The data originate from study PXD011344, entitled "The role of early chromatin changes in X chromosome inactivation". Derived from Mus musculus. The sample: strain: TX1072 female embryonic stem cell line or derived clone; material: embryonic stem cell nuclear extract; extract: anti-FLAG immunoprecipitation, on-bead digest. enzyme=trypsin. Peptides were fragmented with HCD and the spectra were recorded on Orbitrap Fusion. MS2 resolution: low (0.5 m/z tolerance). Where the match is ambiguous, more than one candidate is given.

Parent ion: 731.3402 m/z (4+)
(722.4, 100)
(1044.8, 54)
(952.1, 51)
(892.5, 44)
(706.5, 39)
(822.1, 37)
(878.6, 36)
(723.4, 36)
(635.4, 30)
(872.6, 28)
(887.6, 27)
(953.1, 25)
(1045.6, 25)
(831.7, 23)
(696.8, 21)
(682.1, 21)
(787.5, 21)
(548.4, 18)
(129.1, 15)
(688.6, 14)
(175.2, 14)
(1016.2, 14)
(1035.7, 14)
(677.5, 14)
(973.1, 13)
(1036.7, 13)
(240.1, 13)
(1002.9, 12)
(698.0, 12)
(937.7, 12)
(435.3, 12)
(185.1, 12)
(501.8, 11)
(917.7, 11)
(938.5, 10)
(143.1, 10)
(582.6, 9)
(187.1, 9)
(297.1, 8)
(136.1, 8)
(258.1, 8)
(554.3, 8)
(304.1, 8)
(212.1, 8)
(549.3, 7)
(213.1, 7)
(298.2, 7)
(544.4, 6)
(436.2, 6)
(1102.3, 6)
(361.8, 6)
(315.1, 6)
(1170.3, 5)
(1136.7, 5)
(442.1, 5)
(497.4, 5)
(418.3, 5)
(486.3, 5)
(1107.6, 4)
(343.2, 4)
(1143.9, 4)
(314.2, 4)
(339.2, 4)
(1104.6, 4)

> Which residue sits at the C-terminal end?
Arginine, i.e. R.

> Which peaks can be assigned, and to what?
175.2: y1
185.1: b2-NH3
304.1: y2
361.8: y6^2
435.3: y3
548.4: y4
549.3: y4 iso1
635.4: y5
696.8: b19^3
722.4: y6
723.4: y6 iso1
787.5: b14^2
822.1: b15-H2O^2
878.6: b16-H2O^2
887.6: b16^2
892.5: y8
952.1: b17^2
1016.2: b18^2
1035.7: b19-H2O^2
1044.8: b19^2
1107.6: b10

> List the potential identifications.
NSFSGHDPQHHTIDSLEQGISSLMER [99%]

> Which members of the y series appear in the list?
y1, y2, y3, y4, y5, y6 and y8.

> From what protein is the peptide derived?
Dixin (Dixdc1, Q80Y83), residues 553 to 578.